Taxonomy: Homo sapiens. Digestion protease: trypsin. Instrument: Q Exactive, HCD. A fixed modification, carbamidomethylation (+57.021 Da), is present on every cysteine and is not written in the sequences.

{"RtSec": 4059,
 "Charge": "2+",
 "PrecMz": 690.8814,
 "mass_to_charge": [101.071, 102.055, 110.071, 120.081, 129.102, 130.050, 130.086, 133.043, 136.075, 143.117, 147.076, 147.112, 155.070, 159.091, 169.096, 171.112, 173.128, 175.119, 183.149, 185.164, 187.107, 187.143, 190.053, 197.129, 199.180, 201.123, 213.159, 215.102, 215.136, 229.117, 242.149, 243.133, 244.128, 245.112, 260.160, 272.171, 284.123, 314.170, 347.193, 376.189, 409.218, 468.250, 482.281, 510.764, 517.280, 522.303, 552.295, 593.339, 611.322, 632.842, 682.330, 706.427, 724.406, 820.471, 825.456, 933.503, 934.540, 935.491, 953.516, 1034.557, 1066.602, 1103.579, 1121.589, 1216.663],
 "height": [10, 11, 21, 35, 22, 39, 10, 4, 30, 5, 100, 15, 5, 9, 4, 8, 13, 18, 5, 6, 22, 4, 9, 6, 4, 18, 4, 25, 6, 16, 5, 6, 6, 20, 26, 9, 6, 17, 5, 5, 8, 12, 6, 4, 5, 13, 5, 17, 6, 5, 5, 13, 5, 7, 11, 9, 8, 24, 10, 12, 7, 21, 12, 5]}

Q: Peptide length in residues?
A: Residue count: 13.

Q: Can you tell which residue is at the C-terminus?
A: Glutamine, Q.

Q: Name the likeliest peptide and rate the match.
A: SLAHLALNDVSLQ
ID confidence: confident
Alternative assignments: none found

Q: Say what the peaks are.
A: 101.071 -> imm Q, 110.071 -> imm H, 130.050 -> y_1-17, 147.076 -> y_1, 169.096 -> VS-18 internal, 173.128 -> a_2, 187.107 -> VS internal, 201.123 -> b_2, 215.102 -> DV internal, 242.149 -> y_2-18, 243.133 -> y_2-17, 260.160 -> y_2, 347.193 -> y_3, 409.218 -> b_4, 468.250 -> b_9(2+), 522.303 -> b_5, 552.295 -> b_11-18(2+), 593.339 -> b_6, 706.427 -> b_7, 820.471 -> b_8, 935.491 -> b_9, 1034.557 -> b_10, 1103.579 -> b_11-18, 1121.589 -> b_11, 1216.663 -> b_12-18

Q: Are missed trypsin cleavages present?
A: No.

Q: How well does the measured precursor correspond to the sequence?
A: theoretical_mz=690.8777; error=+5.3 ppm.

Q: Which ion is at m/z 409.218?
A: At m/z 409.218 the ion is b_4, which denotes the first 4 residues (SLAH), charge 1+.